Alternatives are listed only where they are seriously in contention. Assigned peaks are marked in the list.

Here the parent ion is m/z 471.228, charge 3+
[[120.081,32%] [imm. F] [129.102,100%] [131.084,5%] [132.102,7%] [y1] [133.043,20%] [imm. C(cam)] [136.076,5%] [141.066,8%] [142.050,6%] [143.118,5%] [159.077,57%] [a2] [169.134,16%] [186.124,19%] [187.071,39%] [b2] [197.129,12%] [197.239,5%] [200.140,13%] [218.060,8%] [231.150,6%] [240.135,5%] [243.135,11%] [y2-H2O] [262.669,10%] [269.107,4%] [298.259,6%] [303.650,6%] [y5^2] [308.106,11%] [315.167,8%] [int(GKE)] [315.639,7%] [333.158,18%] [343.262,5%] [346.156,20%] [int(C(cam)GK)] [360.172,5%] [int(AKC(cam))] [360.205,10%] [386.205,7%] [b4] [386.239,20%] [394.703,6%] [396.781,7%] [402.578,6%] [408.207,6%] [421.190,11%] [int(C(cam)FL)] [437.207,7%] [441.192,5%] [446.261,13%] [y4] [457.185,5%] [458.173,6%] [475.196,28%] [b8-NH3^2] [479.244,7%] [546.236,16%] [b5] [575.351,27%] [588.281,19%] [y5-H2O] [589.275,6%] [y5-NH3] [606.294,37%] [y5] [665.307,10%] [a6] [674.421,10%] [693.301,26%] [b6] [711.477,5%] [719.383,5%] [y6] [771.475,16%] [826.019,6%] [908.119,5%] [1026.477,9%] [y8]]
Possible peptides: {"DAAKC(cam)FLC(cam)GKEL": "99%"}
Modifications: carbamidomethylation on C5 and carbamidomethylation on C8
Calculated monoisotopic mass: 1410.6636 Da
Intensity explained: 48%
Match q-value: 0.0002
Protein: Baculoviral IAP repeat-containing protein 5 (LOC113494845, A0A7E5VLD9)
Neutral mass: 1410.662 Da

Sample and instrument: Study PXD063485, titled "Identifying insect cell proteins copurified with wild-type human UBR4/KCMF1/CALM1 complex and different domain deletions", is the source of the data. Source organism: Trichoplusia ni. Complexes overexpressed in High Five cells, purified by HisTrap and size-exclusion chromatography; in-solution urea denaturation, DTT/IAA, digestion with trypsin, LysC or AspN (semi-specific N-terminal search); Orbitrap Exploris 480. Recorded for this sample: strain: High Five cells; material: purified recombinant human UBR4/KCMF1/CALM1 complex with copurified insect proteins; extract: HisTrap affinity and size-exclusion purification. Peptides were generated by digestion with Asp-N. The instrument was Orbitrap Exploris 480, and the fragmentation method was HCD.